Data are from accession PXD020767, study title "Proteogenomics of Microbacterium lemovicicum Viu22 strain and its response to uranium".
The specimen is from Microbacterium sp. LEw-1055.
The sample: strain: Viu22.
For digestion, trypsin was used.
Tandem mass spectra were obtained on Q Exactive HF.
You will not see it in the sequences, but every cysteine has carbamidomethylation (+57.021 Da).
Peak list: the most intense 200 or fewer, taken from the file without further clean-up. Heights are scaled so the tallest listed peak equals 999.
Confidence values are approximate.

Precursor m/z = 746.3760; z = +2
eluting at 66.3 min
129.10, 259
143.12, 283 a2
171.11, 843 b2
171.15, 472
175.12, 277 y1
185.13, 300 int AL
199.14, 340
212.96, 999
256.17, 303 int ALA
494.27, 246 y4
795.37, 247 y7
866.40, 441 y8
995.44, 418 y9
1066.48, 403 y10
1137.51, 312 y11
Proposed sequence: VALAAAEAGEDFTAR
P(correct): 0.99
Modifications: none; Chemical formula: C64H102N18O23; Mass error: +0.6 ppm; Intensity explained: 66%; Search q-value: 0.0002